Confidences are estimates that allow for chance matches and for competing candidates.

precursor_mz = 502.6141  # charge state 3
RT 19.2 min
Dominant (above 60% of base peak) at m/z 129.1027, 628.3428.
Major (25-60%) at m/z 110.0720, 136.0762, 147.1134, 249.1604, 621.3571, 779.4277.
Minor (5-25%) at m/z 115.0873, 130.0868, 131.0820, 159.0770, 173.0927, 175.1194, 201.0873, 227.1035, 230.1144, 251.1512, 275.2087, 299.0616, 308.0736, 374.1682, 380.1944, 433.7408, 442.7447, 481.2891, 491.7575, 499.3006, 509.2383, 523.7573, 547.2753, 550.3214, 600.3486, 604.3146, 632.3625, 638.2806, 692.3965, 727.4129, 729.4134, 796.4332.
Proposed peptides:
1. RLAASEVSAASSTKK [secure]
PTMs: none; Chemical formula: C62H112N20O23; Share of listed intensity explained: 54%; Bonds covered: 8 of 14; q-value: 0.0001; From protein: Echinoderm microtubule-associated protein-like 4 (LOC115597163, A0A671XXX1); Precursor neutral mass: 1504.820 Da
Matched peaks: 129.1027 -> y1-H2O, 130.0868 -> y1-NH3, 147.1134 -> y1, 230.1144 -> internal AAS, 275.2087 -> y2, 481.2891 -> b5-H2O, 499.3006 -> b5, 550.3214 -> y5, 600.3486 -> a6, 621.3571 -> y6, 628.3428 -> b6, 692.3965 -> y7, 727.4129 -> b7, 779.4277 -> y8, 796.4332 -> b8-H2O

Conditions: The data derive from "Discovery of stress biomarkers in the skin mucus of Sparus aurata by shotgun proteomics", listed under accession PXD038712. The sample derives from Sparus aurata. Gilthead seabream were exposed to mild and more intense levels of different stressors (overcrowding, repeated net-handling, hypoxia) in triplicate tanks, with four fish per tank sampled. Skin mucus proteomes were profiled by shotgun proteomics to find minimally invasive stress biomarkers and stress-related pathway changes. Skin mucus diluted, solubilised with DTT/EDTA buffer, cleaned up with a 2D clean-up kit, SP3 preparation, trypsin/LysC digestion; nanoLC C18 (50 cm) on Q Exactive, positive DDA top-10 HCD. Experimental condition: material: skin mucus; treatment: hypoxia. Peptides were produced with trypsin as the protease. MS used: Q Exactive.